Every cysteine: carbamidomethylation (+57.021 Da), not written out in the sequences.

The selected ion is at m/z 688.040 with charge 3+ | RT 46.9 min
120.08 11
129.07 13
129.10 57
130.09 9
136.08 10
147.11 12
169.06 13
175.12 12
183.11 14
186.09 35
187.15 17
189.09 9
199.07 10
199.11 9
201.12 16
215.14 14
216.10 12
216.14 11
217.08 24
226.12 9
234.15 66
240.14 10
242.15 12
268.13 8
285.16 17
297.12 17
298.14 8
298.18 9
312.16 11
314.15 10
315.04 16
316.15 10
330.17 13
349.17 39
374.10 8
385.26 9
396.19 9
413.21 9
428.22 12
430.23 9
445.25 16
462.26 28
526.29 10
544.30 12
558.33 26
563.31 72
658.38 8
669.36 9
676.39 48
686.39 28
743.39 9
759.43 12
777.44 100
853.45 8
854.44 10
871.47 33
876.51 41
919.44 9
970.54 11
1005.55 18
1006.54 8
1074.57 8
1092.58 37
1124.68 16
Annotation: y1 +K (147.11), y2 +S (234.15), y3 +D (349.17), y4 +L (462.26), y5 +T (563.31), y6 +L (676.39), y7 +T (777.44), y8 +V (876.51), y9 +E (1005.55), y10 +S (1092.58), b4 (445.25), b5 +I (558.33), b6 +Q (686.39), b8 +GQ (871.47), b9 +V (970.54), y1-H2O (129.10), y1-NH3 (130.09), y2-H2O (216.14), y6-H2O (658.38), y7-H2O (759.43), y10-H2O (1074.57), b4-NH3 (428.22), b6-NH3 (669.36), b8-H2O (853.45), b8-NH3 (854.44), int. VT-H2O (183.11), int. QG (186.09), int. TL-CO (187.15), int. TS (189.09), int. SE-H2O (199.07), int. VT (201.12), int. TL (215.14), int. SQ (216.10), int. SE (217.08), int. QI (242.15), int. GQV (285.16), int. VSE-H2O (298.14), int. EVT-H2O (312.16), int. QGQ (314.15), int. VSE (316.15), int. EVT (330.17), int. QGQV (413.21), int. TSQI (430.23)
Leading candidate: KTSQIQGQVSEVTLTLDSK
Probability correct: 99%
Modified residues: none; Backbone bonds with an ion: 14 of 18; From protein: Protein-glutamine gamma-glutamyltransferase 4 (TGM4, P49221); Residues: 528-546

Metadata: The sample was sourced from Homo sapiens. Acquired with HCD fragmentation.